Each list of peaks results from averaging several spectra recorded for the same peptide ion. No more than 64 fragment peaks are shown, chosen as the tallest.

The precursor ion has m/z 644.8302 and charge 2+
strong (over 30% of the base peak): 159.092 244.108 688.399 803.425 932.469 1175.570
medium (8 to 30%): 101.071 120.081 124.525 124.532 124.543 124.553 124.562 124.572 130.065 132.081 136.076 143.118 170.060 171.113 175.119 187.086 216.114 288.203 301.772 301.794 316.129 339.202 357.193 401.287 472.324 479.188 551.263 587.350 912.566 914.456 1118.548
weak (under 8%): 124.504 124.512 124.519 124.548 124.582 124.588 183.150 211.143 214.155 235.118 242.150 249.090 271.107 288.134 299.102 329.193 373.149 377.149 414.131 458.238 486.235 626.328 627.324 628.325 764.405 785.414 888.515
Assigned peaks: a(2) (143.118), immonium W (159.092), b(2) (171.113), y(1) (175.119), internal GW-CO (216.114), internal GW (244.108), internal WE-CO (288.134), y(2) (288.203), internal WE (316.129), a(3) (329.193), b(3) (357.193), internal GWE (373.149), y(3) (401.287), a(4) (458.238), y(4) (472.324), b(4) (486.235), y(9)-NH3^2 (551.263), y(5) (587.350), y(6) (688.399), y(7)-H2O (785.414), y(7) (803.425), y(8)-H2O (914.456), y(8) (932.469), y(9) (1118.548), y(10) (1175.570)
Top candidate: IGWEDTDALLR (very high, 99%)
Molecular formula: C57H89N15O19
Bond coverage: 10 of 10
From protein: Phospho-2-dehydro-3-deoxyheptonate aldolase, Phe-sensitive (aroG, P0AB91)
Location: 329-339
Organism: Escherichia coli
Order not shown by the fragments: none

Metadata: The biological material was derived from Escherichia coli. How were the ions fragmented? By HCD.